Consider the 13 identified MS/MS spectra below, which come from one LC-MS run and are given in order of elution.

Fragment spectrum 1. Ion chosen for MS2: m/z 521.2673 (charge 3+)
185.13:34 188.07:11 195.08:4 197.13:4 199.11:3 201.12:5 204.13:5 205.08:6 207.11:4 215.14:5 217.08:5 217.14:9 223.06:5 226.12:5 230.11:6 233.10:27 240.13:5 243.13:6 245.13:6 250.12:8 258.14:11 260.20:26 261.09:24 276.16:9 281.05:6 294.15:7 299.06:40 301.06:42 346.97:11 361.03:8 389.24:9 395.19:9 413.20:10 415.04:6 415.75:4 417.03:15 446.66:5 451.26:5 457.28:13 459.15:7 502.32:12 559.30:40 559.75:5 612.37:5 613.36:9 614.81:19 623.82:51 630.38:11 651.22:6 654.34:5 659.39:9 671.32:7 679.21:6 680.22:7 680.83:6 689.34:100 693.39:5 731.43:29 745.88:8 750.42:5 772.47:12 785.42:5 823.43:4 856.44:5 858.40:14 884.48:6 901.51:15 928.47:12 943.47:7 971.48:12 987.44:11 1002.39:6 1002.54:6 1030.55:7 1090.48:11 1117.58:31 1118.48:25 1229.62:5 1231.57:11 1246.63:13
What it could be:
- ALMESEELRNELK: high
Modifications: none
Molecular formula: C65H112N18O24S
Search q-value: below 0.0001
Ions assigned: 185.13 is b2 | 260.20 is y2 | 389.24 is y3 | 451.26 is y7++ | 559.30 is y9++ | 614.81 is y10-H2O++ | 623.82 is y10++ | 659.39 is y5 | 680.83 is y11-NH3++ | 689.34 is y11++ | 745.88 is y12++ | 772.47 is y6 | 884.48 is y7-NH3 | 901.51 is y7 | 1030.55 is y8 | 1117.58 is y9 | 1246.63 is y10

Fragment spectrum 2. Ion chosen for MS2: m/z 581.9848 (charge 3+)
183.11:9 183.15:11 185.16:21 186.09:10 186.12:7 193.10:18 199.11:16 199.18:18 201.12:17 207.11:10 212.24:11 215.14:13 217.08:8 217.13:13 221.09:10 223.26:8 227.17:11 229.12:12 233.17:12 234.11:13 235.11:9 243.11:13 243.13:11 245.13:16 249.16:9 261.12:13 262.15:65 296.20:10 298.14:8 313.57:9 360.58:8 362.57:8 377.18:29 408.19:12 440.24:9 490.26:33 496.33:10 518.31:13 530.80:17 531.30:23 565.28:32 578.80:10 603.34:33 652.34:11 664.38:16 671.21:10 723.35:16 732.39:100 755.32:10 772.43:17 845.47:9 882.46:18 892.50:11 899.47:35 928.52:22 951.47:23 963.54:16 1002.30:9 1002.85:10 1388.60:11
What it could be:
- MKIQNVNAIEILDSR: fairly high
Modifications: none
Molecular formula: C74H130N22O24S
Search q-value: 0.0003
Ions assigned: 245.13 is y2-NH3 | 262.15 is y2 | 377.18 is y3 | 490.26 is y4 | 603.34 is y5 | 732.39 is y6 | 845.47 is y7 | 899.47 is b8

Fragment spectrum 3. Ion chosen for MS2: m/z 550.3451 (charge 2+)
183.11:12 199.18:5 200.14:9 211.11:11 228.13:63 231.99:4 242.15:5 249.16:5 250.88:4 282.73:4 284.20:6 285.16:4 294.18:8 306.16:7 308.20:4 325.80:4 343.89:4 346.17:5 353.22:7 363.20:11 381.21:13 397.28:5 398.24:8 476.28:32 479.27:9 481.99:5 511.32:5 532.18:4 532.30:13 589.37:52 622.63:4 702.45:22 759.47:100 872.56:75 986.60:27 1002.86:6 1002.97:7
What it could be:
- INLGLLITSR: high
Modifications: none
Molecular formula: C49H90N14O14
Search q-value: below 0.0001
Ions assigned: 200.14 is a2 | 211.11 is b2-NH3 | 228.13 is b2 | 284.20 is int. LGL | 285.16 is int. NLG | 346.17 is y3-NH3 | 363.20 is y3 | 381.21 is b4-NH3 | 397.28 is int. LGLL | 398.24 is b4 | 476.28 is y4 | 511.32 is b5 | 589.37 is y5 | 702.45 is y6 | 759.47 is y7 | 872.56 is y8 | 986.60 is y9

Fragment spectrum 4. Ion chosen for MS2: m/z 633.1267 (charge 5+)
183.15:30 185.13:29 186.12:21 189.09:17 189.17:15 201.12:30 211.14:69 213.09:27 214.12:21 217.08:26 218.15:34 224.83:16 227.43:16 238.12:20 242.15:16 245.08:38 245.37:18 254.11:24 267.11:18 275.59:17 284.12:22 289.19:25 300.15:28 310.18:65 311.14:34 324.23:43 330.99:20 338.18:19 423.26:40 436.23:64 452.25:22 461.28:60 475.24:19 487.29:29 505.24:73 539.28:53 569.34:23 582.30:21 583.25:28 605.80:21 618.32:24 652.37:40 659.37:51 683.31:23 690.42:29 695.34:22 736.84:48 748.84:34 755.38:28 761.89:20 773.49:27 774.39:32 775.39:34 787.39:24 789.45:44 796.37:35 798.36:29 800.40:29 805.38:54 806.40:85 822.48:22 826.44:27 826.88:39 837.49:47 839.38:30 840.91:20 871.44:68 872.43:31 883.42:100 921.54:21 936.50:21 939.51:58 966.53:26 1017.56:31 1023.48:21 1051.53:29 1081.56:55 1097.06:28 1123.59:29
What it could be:
- VTDSLEHIGGFESPDVRPVLAAPDALHYR: fairly high
Modifications: none
Molecular formula: C141H217N39O44
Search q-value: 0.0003
Ions assigned: 201.12 is b2 | 238.12 is y3++ | 338.18 is y2 | 436.23 is y7++ | 475.24 is y3 | 659.37 is y5 | 774.39 is y6 | 789.45 is y14++ | 871.44 is y7 | 1097.06 is y20-NH3++
Likely interfering peptide: IGAIREALDESDHSDVGILSYAAK/4 at m/z 633.32, with 218.15 is y2 | 242.15 is b3 | 289.19 is y3 | 452.25 is y4 | 539.28 is y5 | 652.37 is y6 | 822.48 is y8 | 921.54 is y9

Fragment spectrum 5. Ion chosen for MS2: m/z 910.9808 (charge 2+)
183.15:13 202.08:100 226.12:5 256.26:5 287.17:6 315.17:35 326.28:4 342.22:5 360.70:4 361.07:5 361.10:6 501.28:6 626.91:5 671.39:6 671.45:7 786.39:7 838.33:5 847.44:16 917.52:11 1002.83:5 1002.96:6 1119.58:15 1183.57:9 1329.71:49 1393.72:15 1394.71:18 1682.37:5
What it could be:
- SNILPLSDFGIM[+15.9949]QITR: fairly high
Modifications: oxidation on M12
Molecular formula: C80H133N21O25S
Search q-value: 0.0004
Ions assigned: 202.08 is b2 | 287.17 is a3 | 315.17 is b3 | 917.52 is y8-CH4SO | 1119.58 is y10-CH4SO | 1183.57 is y10 | 1329.71 is y12-CH4SO | 1393.72 is y12 | 1394.71 is y12 13C

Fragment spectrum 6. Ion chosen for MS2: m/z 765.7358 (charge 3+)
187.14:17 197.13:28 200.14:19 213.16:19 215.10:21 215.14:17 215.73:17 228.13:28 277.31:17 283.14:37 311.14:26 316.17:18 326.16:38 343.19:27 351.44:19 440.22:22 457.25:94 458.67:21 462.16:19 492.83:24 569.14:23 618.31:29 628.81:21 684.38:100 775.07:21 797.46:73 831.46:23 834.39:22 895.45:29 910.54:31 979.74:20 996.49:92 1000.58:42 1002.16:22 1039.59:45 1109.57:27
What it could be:
- WRPPVSGTDIM[+15.9949]ELLNLPQGR: fairly high
Modifications: oxidation on M11
Molecular formula: C101H163N29O30S
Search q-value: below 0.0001
Ions assigned: 197.13 is int. PV | 200.14 is int. LN-CO | 228.13 is int. LN | 326.16 is b2-NH3 | 343.19 is b2 | 440.22 is y4-NH3 | 457.25 is y4 | 628.81 is b11++ | 684.38 is y6 | 797.46 is y7 | 910.54 is y8 | 996.49 is b9 | 1039.59 is y9 | 1109.57 is b10

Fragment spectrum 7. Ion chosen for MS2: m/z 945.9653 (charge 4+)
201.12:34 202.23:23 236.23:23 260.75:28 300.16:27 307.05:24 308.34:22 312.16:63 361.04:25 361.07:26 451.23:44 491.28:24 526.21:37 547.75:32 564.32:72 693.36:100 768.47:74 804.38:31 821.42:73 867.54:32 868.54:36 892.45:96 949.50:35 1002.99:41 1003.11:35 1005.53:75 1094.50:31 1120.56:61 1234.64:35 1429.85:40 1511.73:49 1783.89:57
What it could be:
- LSEAPSHGM[+15.9949]PALLYDAQSIGSKDYLDLAQEIFER: fairly high
Modifications: oxidation on M9
Molecular formula: C167H258N42O56S
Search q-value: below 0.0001
Ions assigned: 201.12 is b2 | 300.16 is int. DLA | 312.16 is b3-H2O | 451.23 is y3 | 526.21 is int. PSHGM[+15.9949] | 547.75 is b11++ | 564.32 is y4 | 693.36 is y5 | 804.38 is y6-NH3 | 821.42 is y6 | 892.45 is y7 | 1005.53 is y8 | 1094.50 is b11 | 1120.56 is y9 | 1511.73 is y12 | 1783.89 is y15

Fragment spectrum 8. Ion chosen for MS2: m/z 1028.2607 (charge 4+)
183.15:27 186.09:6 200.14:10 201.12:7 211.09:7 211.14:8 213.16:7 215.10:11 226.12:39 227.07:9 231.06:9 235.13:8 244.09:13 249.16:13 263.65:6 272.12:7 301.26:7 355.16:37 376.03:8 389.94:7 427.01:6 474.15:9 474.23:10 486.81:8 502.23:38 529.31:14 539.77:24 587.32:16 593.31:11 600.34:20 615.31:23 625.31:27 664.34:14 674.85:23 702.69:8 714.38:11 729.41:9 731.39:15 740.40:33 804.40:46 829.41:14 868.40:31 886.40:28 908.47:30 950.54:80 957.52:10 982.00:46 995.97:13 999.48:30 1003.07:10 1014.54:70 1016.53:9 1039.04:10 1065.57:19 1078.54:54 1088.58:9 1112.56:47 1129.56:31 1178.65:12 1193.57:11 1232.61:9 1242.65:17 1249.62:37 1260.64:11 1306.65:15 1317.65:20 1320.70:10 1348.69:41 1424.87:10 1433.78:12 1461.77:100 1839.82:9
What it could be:
- YLDIDHEIIHVIPQEFIVDDQDGVLDPIGM[+15.9949]AGTIM[+15.9949]R: fairly high
Modifications: oxidation on M30 and oxidation on M35
Molecular formula: C182H285N45O59S2
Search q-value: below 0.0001
Ions assigned: 183.15 is int. IP-CO | 211.14 is int. IP | 213.16 is int. VI | 215.10 is int. VD | 226.12 is int. PQ | 231.06 is int. DD | 244.09 is int. DQ | 249.16 is a2 | 272.12 is int. DGV | 355.16 is int. PQE | 474.15 is int. DDQD | 502.23 is int. PQEF | 529.31 is y5-CH4SO | 539.77 is y10++ | 593.31 is y5 | 600.34 is y6-CH4SO | 615.31 is int. PQEFI | 625.31 is b10++ | 664.34 is y6 | 674.85 is b11++ | 714.38 is int. PQEFIV | 731.39 is b12++ | 804.40 is y8-CH4SO | 868.40 is y8 | 886.40 is b7 | 908.47 is b15++ | 982.00 is b16++ | 999.48 is b8 | 1014.54 is y10-CH4SO | 1078.54 is y10 | 1112.56 is b9 | 1129.56 is y11-CH4SO | 1193.57 is y11 | 1242.65 is y12-CH4SO | 1249.62 is b10 | 1306.65 is y12 | 1348.69 is b11 | 1433.78 is a12 | 1461.77 is b12

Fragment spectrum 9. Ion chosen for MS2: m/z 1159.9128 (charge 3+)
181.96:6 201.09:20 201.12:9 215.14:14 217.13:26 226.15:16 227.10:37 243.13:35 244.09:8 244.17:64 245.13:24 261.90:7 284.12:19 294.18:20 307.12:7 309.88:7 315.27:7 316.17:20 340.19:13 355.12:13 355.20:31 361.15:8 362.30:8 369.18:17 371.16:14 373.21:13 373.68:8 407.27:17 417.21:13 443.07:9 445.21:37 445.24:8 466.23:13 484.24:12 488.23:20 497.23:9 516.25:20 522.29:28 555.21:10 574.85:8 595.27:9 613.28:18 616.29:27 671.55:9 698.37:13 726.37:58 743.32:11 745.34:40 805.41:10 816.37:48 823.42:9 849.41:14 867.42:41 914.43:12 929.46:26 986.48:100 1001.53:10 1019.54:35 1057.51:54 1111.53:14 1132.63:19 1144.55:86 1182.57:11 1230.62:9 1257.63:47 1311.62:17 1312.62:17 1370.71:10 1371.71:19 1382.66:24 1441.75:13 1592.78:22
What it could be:
- IELSGPEPPVLDGSSNPFAEALLSAGIAEQDEPK: high
Modifications: none
Molecular formula: C153H241N37O55
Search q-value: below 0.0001
Ions assigned: 201.09 is int. AE | 201.12 is int. LS | 215.14 is a2 | 217.13 is int. PF-CO | 226.15 is y2-H2O | 227.10 is int. PE | 243.13 is b2 | 244.09 is int. QD | 244.17 is y2 | 245.13 is int. PF | 284.12 is int. GPE | 294.18 is int. PPV | 316.17 is int. PFA | 355.20 is y3-H2O | 371.16 is int. SGPE | 373.21 is y3 | 407.27 is int. PPVL | 445.21 is int. PFAE | 488.23 is y4 | 516.25 is int. PFAEA | 522.29 is int. PPVLD | 616.29 is y5 | 698.37 is a7 | 726.37 is b7 | 745.34 is y6 | 805.41 is b8-H2O | 816.37 is y7 | 823.42 is b8 | 929.46 is y8 | 986.48 is y9 | 1001.53 is b10-H2O | 1019.54 is b10 | 1057.51 is y10 | 1132.63 is b11 | 1144.55 is y11 | 1257.63 is y12 | 1370.71 is y13 | 1441.75 is y14 | 1592.78 is b16

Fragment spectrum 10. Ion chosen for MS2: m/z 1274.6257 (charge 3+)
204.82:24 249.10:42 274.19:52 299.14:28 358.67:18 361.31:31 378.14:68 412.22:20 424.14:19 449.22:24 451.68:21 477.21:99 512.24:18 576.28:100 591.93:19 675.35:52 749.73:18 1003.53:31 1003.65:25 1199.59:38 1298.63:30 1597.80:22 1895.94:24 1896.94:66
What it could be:
- [-17.0265]-QHEVVVISPNSYYQWIPSNIWVGVGHMTIDDVR: fairly high
Modifications: cyclisation to pyroglutamate on the N-terminus
Molecular formula: C175H257N45O50S
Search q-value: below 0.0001
Ions assigned: 249.10 is b2 | 274.19 is y2 | 299.14 is int. SPN | 378.14 is b3 | 412.22 is int. ISPN | 449.22 is a4 | 477.21 is b4 | 576.28 is b5 | 675.35 is b6 | 1199.59 is y11 | 1895.94 is y17

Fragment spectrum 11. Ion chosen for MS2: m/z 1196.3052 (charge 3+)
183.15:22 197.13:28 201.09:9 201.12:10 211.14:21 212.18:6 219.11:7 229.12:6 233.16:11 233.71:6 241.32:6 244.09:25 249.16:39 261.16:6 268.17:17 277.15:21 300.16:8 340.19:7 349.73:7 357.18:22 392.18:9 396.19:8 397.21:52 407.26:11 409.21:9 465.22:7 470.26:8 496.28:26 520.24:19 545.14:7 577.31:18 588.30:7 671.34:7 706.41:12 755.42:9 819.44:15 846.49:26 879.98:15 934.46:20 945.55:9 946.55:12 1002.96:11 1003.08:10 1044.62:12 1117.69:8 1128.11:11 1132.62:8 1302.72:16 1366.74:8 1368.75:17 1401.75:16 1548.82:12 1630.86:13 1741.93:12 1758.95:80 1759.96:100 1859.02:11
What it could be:
- YIDQINSAFAPIPVAEVPLFNNEVVGLEMLRK: fairly high
Modifications: none
Molecular formula: C165H260N40O47S
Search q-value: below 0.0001
Ions assigned: 249.16 is a2 | 268.17 is int. PVA | 277.15 is b2 | 300.16 is int. VAE | 357.18 is int. IDQ | 392.18 is b3 | 397.21 is int. PVAE | 407.26 is int. PIPV | 470.26 is int. IDQI | 496.28 is int. PVAEV | 520.24 is b4 | 846.49 is y7 | 879.98 is y15++ | 945.55 is y8 | 1044.62 is y9 | 1368.75 is y25-NH3++ | 1401.75 is y12 | 1548.82 is y13 | 1741.93 is y15-NH3 | 1758.95 is y15 | 1759.96 is y15 13C

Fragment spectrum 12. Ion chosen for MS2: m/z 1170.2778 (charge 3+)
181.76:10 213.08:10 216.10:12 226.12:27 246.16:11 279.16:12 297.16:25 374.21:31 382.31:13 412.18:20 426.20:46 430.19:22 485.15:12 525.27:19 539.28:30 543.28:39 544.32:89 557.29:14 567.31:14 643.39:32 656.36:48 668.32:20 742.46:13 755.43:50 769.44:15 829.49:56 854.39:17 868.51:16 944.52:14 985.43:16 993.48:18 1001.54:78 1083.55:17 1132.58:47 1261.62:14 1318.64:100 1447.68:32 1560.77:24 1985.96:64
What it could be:
- SGAVDIIVIDSVAALVPQAELEGEMGDSVVGLQAR: high
Modifications: none
Molecular formula: C151H254N40O53S
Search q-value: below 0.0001
Ions assigned: 216.10 is b3 | 226.12 is int. PQ | 246.16 is y2 | 297.16 is b4-H2O | 374.21 is y3 | 412.18 is b5-H2O | 426.20 is int. PQAE | 430.19 is b5 | 525.27 is b6-H2O | 539.28 is int. PQAEL | 543.28 is b6 | 544.32 is y5 | 643.39 is y6 | 656.36 is b7 | 668.32 is int. PQAELE | 742.46 is y7 | 755.43 is b8 | 829.49 is y8 | 868.51 is b9 | 944.52 is y9 | 993.48 is y19++ | 1001.54 is y10 | 1132.58 is y11 | 1261.62 is y12 | 1318.64 is y13 | 1447.68 is y14 | 1560.77 is y15 | 1985.96 is y19

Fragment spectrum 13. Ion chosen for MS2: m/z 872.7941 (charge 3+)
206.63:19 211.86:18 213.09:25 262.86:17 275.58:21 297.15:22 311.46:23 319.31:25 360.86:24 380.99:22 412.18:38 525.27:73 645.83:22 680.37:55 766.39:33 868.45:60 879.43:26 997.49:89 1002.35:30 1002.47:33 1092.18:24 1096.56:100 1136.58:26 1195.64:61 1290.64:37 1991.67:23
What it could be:
- DPAQLPWASLGATLVVESTGIFTSR: fairly high
Modifications: none
Molecular formula: C118H186N30O37
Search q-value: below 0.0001
Ions assigned: 213.09 is b2 | 297.15 is int. PAQ | 412.18 is b4 | 525.27 is b5 | 680.37 is y6 | 868.45 is y8 | 879.43 is b8 | 997.49 is y9 | 1096.56 is y10 | 1136.58 is b11 | 1195.64 is y11 | 1290.64 is b13-H2O

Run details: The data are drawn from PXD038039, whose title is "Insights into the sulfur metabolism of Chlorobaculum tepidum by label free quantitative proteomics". This sample is of Chlorobaculum tepidum TLS origin. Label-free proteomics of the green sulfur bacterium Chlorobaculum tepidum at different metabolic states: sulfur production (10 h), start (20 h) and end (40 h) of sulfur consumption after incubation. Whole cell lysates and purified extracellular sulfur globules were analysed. Conditions of this sample: material: whole cell lysate; time: 40 hours post incubation. Proteolysis was carried out with trypsin. Peptide fragmentation: HCD.